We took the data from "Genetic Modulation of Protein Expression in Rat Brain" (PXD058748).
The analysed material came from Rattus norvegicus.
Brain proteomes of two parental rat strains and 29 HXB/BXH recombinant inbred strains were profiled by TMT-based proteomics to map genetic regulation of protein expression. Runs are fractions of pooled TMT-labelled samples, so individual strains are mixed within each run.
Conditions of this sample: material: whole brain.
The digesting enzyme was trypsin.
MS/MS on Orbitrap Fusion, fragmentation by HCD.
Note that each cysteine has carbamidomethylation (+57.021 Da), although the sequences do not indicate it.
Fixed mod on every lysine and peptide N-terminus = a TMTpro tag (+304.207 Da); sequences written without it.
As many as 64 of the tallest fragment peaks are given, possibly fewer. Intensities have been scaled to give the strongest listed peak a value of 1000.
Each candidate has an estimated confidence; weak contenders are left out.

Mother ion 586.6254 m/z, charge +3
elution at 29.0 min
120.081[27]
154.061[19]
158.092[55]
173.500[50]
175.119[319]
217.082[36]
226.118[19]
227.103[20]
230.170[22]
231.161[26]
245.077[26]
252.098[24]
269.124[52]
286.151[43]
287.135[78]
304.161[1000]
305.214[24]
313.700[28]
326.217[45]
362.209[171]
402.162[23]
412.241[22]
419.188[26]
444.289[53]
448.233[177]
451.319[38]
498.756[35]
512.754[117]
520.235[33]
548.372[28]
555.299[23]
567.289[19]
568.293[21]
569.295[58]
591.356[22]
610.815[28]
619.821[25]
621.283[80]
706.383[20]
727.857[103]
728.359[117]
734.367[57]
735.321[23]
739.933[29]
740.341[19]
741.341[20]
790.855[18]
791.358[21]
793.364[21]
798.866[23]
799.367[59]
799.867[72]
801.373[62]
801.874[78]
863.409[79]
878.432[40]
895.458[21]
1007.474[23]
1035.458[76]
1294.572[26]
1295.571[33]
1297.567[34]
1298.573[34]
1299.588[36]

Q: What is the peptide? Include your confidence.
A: RFDGDELTTDER
Reliability: almost certain

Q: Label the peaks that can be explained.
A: y1+ at 175.119 | y2+ at 304.161 | y3+ at 419.188 | y4+ at 520.235 | y5+ at 621.283 | y6+ at 734.367 | y7+ at 863.409 | y9+ at 1035.458 | b1++ at 231.161 | b3++ at 362.209 | b5+ at 895.458 | b5++ at 448.233 | b6++ at 512.754 | b7++ at 569.295 | b8++ at 619.821 | b10++ at 727.857 | y1-NH3+ at 158.092 | y2-H2O+ at 286.151 | y2-NH3+ at 287.135 | y3-NH3+ at 402.162 | b2-NH3+ at 591.356 | b3-NH3+ at 706.383 | b5-NH3+ at 878.432 | b6-NH3+ at 1007.474 | b8-H2O++ at 610.815 | int TD at 217.082 | int DE at 245.077 | imm. F at 120.081 | whole tag at 305.214 | b10++ 13C at 728.359